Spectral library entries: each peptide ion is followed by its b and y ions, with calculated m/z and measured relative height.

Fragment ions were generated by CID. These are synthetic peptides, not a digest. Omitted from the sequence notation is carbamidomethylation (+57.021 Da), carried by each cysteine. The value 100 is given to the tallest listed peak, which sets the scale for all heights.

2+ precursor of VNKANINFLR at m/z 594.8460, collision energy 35
175.119 2 y1
288.203 5 y2
342.214 15 b3
388.724 2 y6^2
413.251 9 b4
435.271 7 y3
488.290 2 y8^2
527.294 2 b5
545.312 35 y9^2
549.314 22 y4
640.378 7 b6
662.398 9 y5
754.421 3 b7
776.441 25 y6
847.478 100 y7
901.489 3 b8
1014.573 5 b9

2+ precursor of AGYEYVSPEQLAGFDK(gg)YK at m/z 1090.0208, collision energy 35
421.172 3 b4
552.314 12 y3
584.235 9 b5
656.830 1 y10^2
667.341 11 y4
683.304 19 b6
705.357 3 y11^2
748.873 4 y12^2
770.336 9 b7
798.407 2 y13^2
814.409 7 y5
867.388 3 b8
871.431 28 y6
879.938 7 y14^2
935.436 3 b16^2
942.468 25 y7
944.460 7 y15^2
996.431 9 b9
1016.968 4 b17^2
1025.991 9 y16^2
1054.502 10 y17^2
1055.552 13 y8
1124.490 5 b10
1183.611 6 y9
1237.573 6 b11
1308.611 8 b12
1312.653 5 y10
1365.632 1 b13
1409.706 81 y11
1496.738 100 y12
1512.701 4 b14
1595.806 15 y13
1627.728 4 b15
1758.870 3 y14
1869.865 3 b16

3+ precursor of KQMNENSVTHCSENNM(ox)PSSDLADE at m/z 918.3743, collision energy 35
334.124 2 y3
447.209 2 y4
502.244 1 b4
562.235 1 y5
649.268 2 y6
708.803 3 b12^2
773.325 12 b13^2
830.346 11 b14^2
833.352 43 y8
887.368 13 b15^2
931.430 2 b8
961.381 100 y17^2
980.388 3 y9
1009.412 4 b17^2
1032.478 1 b9
1052.928 12 b18^2
1094.431 2 y10
1096.444 10 b19^2
1153.957 15 b20^2
1208.474 3 y11
1210.499 30 b21^2
1246.018 41 b22^2
1248.981 1 y22^2
1303.531 9 b23^2

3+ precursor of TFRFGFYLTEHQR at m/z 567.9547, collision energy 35
175.119 7 y1
203.116 3 b3^2
220.622 12 y3^2
249.123 6 b2
276.650 5 b4^2
285.143 3 y4^2
303.178 17 y2
305.161 2 b5^2
335.667 20 y5^2
378.695 5 b6^2
392.209 9 y6^2
405.224 10 b3
440.236 55 y3
460.227 11 b7^2
473.741 8 y7^2
516.769 7 b8^2
547.275 12 y8^2
552.293 16 b4
609.314 7 b5
631.814 3 b10^2
649.320 6 y10^2
670.327 100 y5
700.343 13 b11^2
727.370 8 y11^2
756.383 29 b6
764.373 15 b12^2
783.411 24 y6
800.905 3 y12^2
919.446 47 b7
946.474 4 y7
1032.530 14 b8
1133.578 3 b9
1262.620 5 b10